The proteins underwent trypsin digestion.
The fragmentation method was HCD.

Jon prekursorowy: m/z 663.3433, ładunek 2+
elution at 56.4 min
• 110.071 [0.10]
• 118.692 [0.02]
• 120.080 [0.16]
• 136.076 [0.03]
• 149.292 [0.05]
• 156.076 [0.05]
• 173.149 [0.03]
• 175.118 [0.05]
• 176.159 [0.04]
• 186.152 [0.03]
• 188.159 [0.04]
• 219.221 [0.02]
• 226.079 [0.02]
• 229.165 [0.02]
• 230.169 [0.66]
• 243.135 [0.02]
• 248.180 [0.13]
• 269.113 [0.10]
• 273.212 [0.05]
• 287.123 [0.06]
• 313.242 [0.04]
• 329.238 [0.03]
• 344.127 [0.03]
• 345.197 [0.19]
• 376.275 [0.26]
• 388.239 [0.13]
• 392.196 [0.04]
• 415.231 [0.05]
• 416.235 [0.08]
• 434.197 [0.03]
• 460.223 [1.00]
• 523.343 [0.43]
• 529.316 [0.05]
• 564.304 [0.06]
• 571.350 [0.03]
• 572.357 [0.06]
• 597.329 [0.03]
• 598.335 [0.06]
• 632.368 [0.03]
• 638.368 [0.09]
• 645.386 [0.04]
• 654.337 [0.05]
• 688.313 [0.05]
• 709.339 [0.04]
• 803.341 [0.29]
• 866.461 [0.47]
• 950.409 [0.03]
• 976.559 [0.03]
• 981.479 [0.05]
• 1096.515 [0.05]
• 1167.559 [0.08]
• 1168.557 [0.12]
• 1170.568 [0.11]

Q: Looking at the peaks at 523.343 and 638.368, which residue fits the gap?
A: A residue mass of 115.027, that of aspartate (D), matches the observed gap of 115.025.

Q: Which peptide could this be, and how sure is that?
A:
1) (tmt)-DDPMDFK(tmt) (strong, 95%)

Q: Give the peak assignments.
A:
y1	376.275
y2	523.343
y3	638.368
y5	866.461
y6	981.479
b1	345.197
b2	460.223
b4	688.313
b5	803.341
b6	950.409
prec-18^2	654.337
int DPM	344.127
imm. F	120.080
whole tag	230.169

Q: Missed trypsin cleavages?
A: Zero missed sites.

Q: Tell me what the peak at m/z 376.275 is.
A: The ion y1 accounts for m/z 376.275: the last residue (K), charge 1+.

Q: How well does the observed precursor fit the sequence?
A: We calculate m/z 663.3442, so the error is -1.4 ppm.

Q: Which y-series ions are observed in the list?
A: y1, y2, y3, y5 and y6.